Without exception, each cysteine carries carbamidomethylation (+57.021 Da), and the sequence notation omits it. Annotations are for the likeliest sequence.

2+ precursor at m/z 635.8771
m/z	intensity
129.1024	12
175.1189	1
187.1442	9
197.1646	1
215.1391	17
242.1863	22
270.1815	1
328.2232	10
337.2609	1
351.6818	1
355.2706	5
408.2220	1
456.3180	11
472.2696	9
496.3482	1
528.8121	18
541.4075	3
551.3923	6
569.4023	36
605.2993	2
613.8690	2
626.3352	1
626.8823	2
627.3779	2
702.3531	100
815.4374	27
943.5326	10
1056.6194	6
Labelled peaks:
y1	175.12
a2	187.14
b2	215.14
internal LK	242.19
b3	328.22
y6^2	351.68
internal ILK	355.27
y7^2	408.22
b4	456.32
y8^2	472.27
y9^2	528.81
a5	541.41
b5-18	551.39
b5	569.40
y5	605.30
y6	702.35
y7	815.44
y8	943.53
y9	1056.62
Top hit: TILKIPSSQQR
Assignment confidence: 99%
Chemical formula: C55H99N17O17
Theoretical neutral mass: 1269.7405 Da
Matched intensity: 92%
Bond coverage: 6 of 10
Observed mass: 1269.740 Da
Residues the ladder does not order: T1-I2, S7-Q10

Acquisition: Precursor fragmentation: HCD. Material: synthetic peptides.